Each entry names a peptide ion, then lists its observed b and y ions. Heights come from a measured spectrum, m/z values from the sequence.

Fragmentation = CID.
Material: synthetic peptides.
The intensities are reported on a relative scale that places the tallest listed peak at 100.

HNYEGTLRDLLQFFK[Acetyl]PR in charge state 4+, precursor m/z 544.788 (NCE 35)
'272.1717': 17 "y2" / '295.1765': 10 "y4++" / '368.7107': 27 "y5++" / '400.5316': 2 "b10+++"
'432.7400': 11 "y6++" / '438.2263': 19 "b11+++" / '442.2773': 20 "y3" / '480.9125': 49 "b12+++"
'486.2383': 1 "b8++" / '489.2820': 1 "y7++" / '525.9717': 1 "y12+++" / '529.9353': 16 "b13+++"
'578.9581': 6 "b14+++" / '589.3456': 40 "y4" / '600.2938': 23 "b10++" / '601.2365': 23 "b5"
'635.6600': 23 "b15+++" / '656.8359': 76 "b11++" / '720.8651': 100 "b12++" / '736.4141': 46 "y5"
'737.9301': 5 "y11++" / '794.3994': 31 "b13++" / '864.4727': 2 "y6" / '867.9335': 5 "b14++"

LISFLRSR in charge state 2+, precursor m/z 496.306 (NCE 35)
'175.1190': 17 "y1" / '227.1754': 33 "b2" / '262.1510': 24 "y2" / '266.1717': 4 "y4++"
'314.2074': 13 "b3" / '339.7059': 17 "y5++" / '365.7342': 9 "b6++" / '383.2219': 100 "y6++"
'409.2502': 4 "b7++" / '418.2521': 17 "y3" / '439.7640': 46 "y7++" / '461.2758': 11 "b4"
'531.3362': 15 "y4" / '574.3599': 2 "b5" / '678.4045': 11 "y5" / '730.4610': 30 "b6"
'765.4366': 85 "y6" / '817.4930': 26 "b7" / '878.5207': 4 "y7"

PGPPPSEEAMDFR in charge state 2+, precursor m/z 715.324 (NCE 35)
'322.1874': 31 "y2" / '349.1870': 2 "b4" / '541.2346': 3 "y9++" / '589.7610': 8 "y10++"
'638.2874': 100 "y11++" / '662.3144': 1 "b7" / '666.7981': 6 "y12++" / '768.3345': 2 "y6"
'897.3771': 1 "y7" / '1081.4619': 7 "y9" / '1108.4615': 37 "b11" / '1178.5146': 11 "y10"

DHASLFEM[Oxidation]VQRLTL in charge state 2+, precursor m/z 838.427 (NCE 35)
'253.0931': 5 "b2" / '324.1302': 6 "b3" / '411.1623': 3 "b4" / '438.7522': 2 "y7++"
'502.3347': 12 "y4" / '503.2735': 3 "y8++" / '524.2463': 6 "b5" / '576.8077': 1 "y9++"
'630.3933': 7 "y5" / '665.8141': 79 "b11++" / '671.3148': 6 "b6" / '676.8658': 1 "y11++"
'722.3561': 45 "b12++" / '729.4617': 6 "y6" / '772.8799': 100 "b13++" / '780.9138': 11 "y13++"
'800.3574': 9 "b7" / '876.4971': 6 "y7" / '947.3928': 5 "b8" / '1005.5397': 9 "y8"
'1046.4612': 8 "b9" / '1152.6082': 14 "y9" / '1174.5198': 12 "b10" / '1265.6923': 4 "y10"
'1330.6208': 3 "b11" / '1352.7242': 9 "y11" / '1423.7614': 8 "y12"

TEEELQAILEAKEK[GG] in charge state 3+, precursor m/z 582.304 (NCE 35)
'231.0975': 9 "b2" / '261.1557': 4 "y1" / '359.6901': 1 "y5++" / '360.1401': 2 "b3"
'390.1983': 2 "y2" / '416.2322': 13 "y6++" / '472.7742': 3 "y7++" / '489.1827': 2 "b4"
'508.2928': 4 "y8++" / '518.2933': 13 "y3" / '572.3220': 4 "y9++" / '589.3304': 17 "y4"
'602.2668': 3 "b5" / '628.8641': 6 "y10++" / '693.3854': 6 "y11++" / '718.3730': 30 "y5"
'730.3254': 5 "b6" / '742.8776': 2 "b13++" / '757.9067': 100 "y12++" / '801.3625': 18 "b7"
'822.4280': 4 "y13++" / '831.4570': 24 "y6" / '914.4465': 19 "b8" / '944.5411': 1 "y7"
'1015.5782': 1 "y8" / '1027.5306': 3 "b9"

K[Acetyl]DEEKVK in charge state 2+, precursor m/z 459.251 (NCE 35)
'147.1128': 26 "y1" / '246.1812': 17 "y2" / '272.6161': 3 "b4++" / '286.1397': 71 "b2"
'374.2762': 44 "y3" / '386.1978': 9 "b6++" / '415.1823': 51 "b3" / '503.3188': 47 "y4"
'544.2249': 39 "b4" / '632.3614': 88 "y5" / '672.3199': 27 "b5" / '747.3883': 33 "y6"
'771.3883': 100 "b6"

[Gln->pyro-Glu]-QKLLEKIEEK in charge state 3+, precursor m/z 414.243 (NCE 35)
'147.1128': 14 "y1" / '233.6548': 5 "b4++" / '240.1343': 74 "b2" / '259.6447': 29 "y4++"
'276.1554': 66 "y2" / '323.6921': 29 "y5++" / '353.2183': 55 "b3" / '362.2236': 3 "b6++"
'388.2134': 26 "y6++" / '405.1980': 31 "y3" / '418.7657': 10 "b7++" / '444.7555': 100 "y7++"
'466.3024': 48 "b4" / '483.2870': 64 "b8++" / '501.2975': 99 "y8++" / '518.2820': 74 "y4"
'547.8082': 15 "b9++" / '565.3450': 1 "y9++" / '595.3450': 31 "b5" / '646.3770': 22 "y5"
'723.4399': 22 "b6" / '775.4196': 16 "y6" / '836.5240': 9 "b7" / '888.5037': 2 "y7"
'965.5666': 4 "b8"

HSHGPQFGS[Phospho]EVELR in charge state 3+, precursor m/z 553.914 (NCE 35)
'175.1190': 7 "y1" / '210.0929': 1 "b4++" / '225.0982': 8 "b2" / '258.6606': 8 "y4++"
'288.2030': 65 "y2" / '322.6486': 72 "b6++" / '323.1819': 14 "y5++" / '362.1571': 9 "b3"
'396.1828': 60 "b7++" / '406.6811': 4 "y6++" / '417.2456': 40 "y3" / '419.1786': 17 "b4"
'424.6935': 51 "b8++" / '435.1919': 3 "y7++" / '508.1927': 23 "b9++" / '516.2314': 100 "b5"
'572.7141': 12 "b10++" / '572.7554': 26 "y9++" / '621.2817': 12 "y10++" / '622.2482': 24 "b11++"
'644.2899': 25 "b6" / '645.3566': 36 "y5" / '649.7925': 16 "y11++" / '686.7695': 29 "b12++"
'718.3219': 9 "y12++" / '743.3116': 8 "b13++" / '761.8380': 8 "y13++" / '791.3583': 7 "b7"
'812.3550': 10 "y6" / '848.3798': 3 "b8" / '869.3765': 13 "y7" / '1015.3782': 2 "b9"
'1016.4448': 11 "y8"

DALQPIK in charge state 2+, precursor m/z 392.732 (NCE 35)
'147.1128': 20 "y1" / '187.0713': 39 "b2" / '260.1969': 1 "y2" / '300.1554': 45 "b3"
'335.2183': 3 "y6++" / '357.2496': 46 "y3" / '428.2140': 19 "b4" / '485.3082': 42 "y4"
'598.3923': 100 "y5" / '638.3508': 32 "b6"